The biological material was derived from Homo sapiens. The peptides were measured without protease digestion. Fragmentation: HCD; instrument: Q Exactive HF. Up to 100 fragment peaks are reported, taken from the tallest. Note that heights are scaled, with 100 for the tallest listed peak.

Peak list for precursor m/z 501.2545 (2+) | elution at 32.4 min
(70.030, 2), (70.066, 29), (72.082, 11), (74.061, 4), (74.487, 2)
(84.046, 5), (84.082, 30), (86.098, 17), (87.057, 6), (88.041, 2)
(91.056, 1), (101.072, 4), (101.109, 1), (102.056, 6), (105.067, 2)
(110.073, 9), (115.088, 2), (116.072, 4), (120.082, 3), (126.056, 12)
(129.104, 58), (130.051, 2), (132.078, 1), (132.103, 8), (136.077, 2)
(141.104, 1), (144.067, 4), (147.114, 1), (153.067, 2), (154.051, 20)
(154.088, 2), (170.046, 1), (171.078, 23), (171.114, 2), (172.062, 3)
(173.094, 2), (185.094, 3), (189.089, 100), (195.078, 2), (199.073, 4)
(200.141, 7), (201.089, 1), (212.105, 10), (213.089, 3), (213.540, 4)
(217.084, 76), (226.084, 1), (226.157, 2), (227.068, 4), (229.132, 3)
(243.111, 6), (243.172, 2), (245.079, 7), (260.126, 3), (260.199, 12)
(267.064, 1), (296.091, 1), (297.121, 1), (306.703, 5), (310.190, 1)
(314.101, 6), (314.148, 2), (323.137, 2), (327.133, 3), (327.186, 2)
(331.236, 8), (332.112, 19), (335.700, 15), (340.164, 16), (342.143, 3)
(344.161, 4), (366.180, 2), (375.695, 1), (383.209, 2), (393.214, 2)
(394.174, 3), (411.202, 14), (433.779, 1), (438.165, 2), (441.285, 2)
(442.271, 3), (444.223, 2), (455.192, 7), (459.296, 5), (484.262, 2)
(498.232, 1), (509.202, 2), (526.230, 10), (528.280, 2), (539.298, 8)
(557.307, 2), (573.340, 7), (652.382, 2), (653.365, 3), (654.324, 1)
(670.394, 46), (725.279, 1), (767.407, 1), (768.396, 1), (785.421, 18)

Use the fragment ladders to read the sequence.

The precursor appears at m/z 501.2545 with charge 2+; its neutral mass is 1000.494 Da.

y series read C-terminus first; origin at water plus a proton (19.018):
y1 132.103: +113.085 = L/I
y2 260.199: +128.096 = K
y3 331.236: +71.037 = A
y4 459.296: +128.060 = Q
y5 573.340: +114.044 = N
y6 670.394: +97.054 = P
y7 785.421: +115.027 = D
MH+ - last y ion: 216.08 = a gap that fits C + L/I, or D + T, or E + S (order open)

b series, reading in from the N-terminus, initial value a proton (1.007):
b2 217.084: +216.077 = a gap that fits C + L/I, or D + T, or E + S (order open)
b3 332.112: +115.028 = D

These singly charged ions give only part of the sequence: [216.077]DPNQAKL. Read L as L or I.

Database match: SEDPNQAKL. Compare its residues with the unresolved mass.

SE accounts for the 216.077 gap (calc. 216.075).
Total: 1000.483 Da calculated, 1000.494 Da from the precursor.

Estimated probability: 99%
Fragment annotation:
70.066 immonium P
84.046 immonium E-18
84.082 immonium K-17
86.098 immonium L/I
87.057 immonium N
88.041 immonium D
101.072 immonium Q
101.109 immonium K
102.056 immonium E
132.103 y_1
185.094 internal DP-28
189.089 a_2
199.073 b_2-18
200.141 internal AK
212.105 internal PN
213.089 internal DP
217.084 b_2
227.068 internal ED-18
243.111 internal NQ
243.172 y_2-17
245.079 internal ED
260.199 y_2
314.101 b_3-18
314.148 internal NQA
327.133 internal DPN
327.186 y_6-17^2+
331.236 y_3
332.112 b_3
335.700 y_6^2+
340.164 internal PNQ
393.214 y_7^2+
411.202 internal PNQA
441.285 y_4-18
442.271 y_4-17
455.192 internal DPNQ
459.296 y_4
539.298 internal PNQAK
573.340 y_5
653.365 y_6-17
670.394 y_6
725.279 b_7-17
767.407 y_7-18
768.396 y_7-17
785.421 y_7